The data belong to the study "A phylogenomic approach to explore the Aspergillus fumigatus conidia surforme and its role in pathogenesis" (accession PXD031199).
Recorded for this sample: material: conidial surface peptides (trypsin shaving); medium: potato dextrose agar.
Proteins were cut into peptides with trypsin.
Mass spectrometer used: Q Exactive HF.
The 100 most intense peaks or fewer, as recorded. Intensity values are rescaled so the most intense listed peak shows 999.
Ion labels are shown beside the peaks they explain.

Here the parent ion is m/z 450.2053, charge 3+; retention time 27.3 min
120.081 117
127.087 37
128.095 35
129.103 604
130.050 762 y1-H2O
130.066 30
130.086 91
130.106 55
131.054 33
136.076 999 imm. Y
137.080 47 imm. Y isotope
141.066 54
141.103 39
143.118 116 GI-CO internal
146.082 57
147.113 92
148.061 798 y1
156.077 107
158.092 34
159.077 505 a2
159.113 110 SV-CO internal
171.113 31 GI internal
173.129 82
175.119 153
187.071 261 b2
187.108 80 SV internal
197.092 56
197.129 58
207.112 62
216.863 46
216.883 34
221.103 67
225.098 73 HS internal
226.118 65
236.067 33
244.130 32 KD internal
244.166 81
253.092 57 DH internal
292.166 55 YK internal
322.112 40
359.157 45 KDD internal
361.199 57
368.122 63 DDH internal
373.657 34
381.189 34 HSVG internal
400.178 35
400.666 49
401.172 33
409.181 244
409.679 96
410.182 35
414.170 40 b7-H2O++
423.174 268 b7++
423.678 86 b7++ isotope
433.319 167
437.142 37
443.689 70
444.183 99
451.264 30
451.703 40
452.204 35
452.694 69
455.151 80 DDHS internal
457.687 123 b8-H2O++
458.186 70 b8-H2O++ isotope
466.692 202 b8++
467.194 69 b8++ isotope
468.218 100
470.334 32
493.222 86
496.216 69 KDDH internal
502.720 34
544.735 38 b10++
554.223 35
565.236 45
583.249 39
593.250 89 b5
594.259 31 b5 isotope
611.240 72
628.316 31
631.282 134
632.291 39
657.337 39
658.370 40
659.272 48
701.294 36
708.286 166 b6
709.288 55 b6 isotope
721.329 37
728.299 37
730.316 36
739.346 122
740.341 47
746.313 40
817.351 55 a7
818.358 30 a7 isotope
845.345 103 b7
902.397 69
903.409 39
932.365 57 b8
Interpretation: DAYKDDHSVGIE, probability 0.99
Formula: C57H85N15O23
Monoisotopic mass: 1347.5943 Da
Error: -0.2 ppm
Share of listed intensity explained: 56%
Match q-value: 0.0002
Observed mass: 1347.594 Da
Termini: one end was not made by the enzyme